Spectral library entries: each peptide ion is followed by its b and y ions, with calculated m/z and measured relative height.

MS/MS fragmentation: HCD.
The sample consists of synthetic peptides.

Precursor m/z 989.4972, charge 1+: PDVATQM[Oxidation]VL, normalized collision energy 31
213.087   669 = b2
312.155   939 = b3
378.206   410 = y3
383.193   999 = b4
484.240   569 = b5
612.299   689 = b6
759.334   669 = b7
858.403   330 = b8

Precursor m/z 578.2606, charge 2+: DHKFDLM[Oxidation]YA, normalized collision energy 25
253.093   280 = b2
253.118   789 = y2
381.188   70 = b3
400.154   110 = y3
452.205   539 = b7(2+)
513.238   50 = y4
520.747   160 = y8(2+)
528.257   70 = b4
533.737   789 = b8(2+)
643.283   90 = b5
756.367   170 = b6
775.333   30 = y6
903.428   999 = y7

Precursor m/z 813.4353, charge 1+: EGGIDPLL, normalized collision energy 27
244.093   50 = b3
245.186   70 = y2
342.239   999 = y3
357.177   30 = b4
457.266   300 = y4
472.204   190 = b5
569.257   70 = b6
682.341   290 = b7

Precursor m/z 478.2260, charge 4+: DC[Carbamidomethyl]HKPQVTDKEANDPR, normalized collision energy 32
175.119   80 = y1
272.172   999 = y2
276.065   30 = b2
413.124   30 = b3
433.203   20 = b7(2+)
446.875   20 = b11(3+)
470.554   20 = b12(3+)
483.727   20 = b8(2+)
501.242   30 = y4
508.568   40 = b13(3+)
523.249   20 = y9(2+)
541.240   150 = b9(2+)
545.613   10 = y14(3+)
546.911   170 = b14(3+)
572.279   40 = y5
605.288   20 = b10(2+)
685.339   10 = y12(2+)
701.321   20 = y6
705.328   20 = b12(2+)
1081.473   10 = b9

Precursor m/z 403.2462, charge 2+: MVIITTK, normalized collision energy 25
147.113   30 = y1
231.116   310 = b2
248.160   80 = y2
288.192   20 = y5(2+)
337.726   10 = y6(2+)
344.200   30 = b3
349.208   200 = y3
462.292   190 = y4
575.376   999 = y5
674.445   340 = y6

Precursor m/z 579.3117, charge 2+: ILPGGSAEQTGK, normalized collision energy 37
147.113   80 = y1
204.134   130 = y2
227.175   110 = b2
305.182   190 = y3
433.241   140 = y4
466.228   809 = y10(2+)
562.283   100 = y5
633.320   120 = y6
720.352   90 = y7
777.374   330 = y8
834.395   999 = y9
931.448   400 = y10

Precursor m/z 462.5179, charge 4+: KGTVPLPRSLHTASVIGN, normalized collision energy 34
133.061   999 = y1
186.124   38 = b2
190.082   410 = y2
242.150   26 = b5(2+)
287.171   26 = b3
386.240   154 = b4
396.240   166 = b11(3+)
429.923   346 = b12(3+)
453.602   230 = b13(3+)
482.612   563 = b14(3+)
515.635   26 = b15(3+)
525.327   102 = b10(2+)
572.337   26 = b17(3+)
573.656   26 = y17(3+)
593.856   307 = b11(2+)
596.377   13 = b6
644.380   64 = b12(2+)
679.899   141 = b13(2+)
723.415   320 = b14(2+)
772.949   90 = b15(2+)

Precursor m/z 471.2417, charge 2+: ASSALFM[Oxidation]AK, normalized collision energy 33
147.113   200 = y1
159.076   440 = b2
218.150   160 = y2
246.108   90 = b3
313.173   80 = y5(2+)
317.146   30 = b4
365.185   320 = y3
430.230   20 = b5
512.254   999 = y4
625.338   729 = y5
696.375   330 = y6
783.407   330 = y7
870.439   100 = y8

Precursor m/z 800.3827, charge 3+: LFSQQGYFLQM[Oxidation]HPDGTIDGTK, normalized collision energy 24
147.113   20 = y1
248.160   20 = y2
261.160   340 = b2
305.182   170 = y3
348.192   80 = b3
420.209   50 = y4
452.225   10 = y9(2+)
476.250   80 = b4
520.754   30 = y10(2+)
594.272   50 = y11(2+)
604.309   120 = b5
658.301   80 = y12(2+)
661.330   10 = b6
691.362   60 = y7
714.843   140 = y13(2+)
788.377   370 = y14(2+)
806.389   30 = y8
824.394   30 = b7
869.909   190 = y15(2+)
898.420   999 = y16(2+)
903.442   150 = y9
962.449   430 = y17(2+)
971.462   20 = b8
1026.478   100 = y18(2+)
1040.501   50 = y10
1047.983   10 = b18(2+)
1069.994   659 = y19(2+)
1084.546   10 = b9
1143.528   50 = y20(2+)
1187.536   20 = y11
1428.679   10 = y13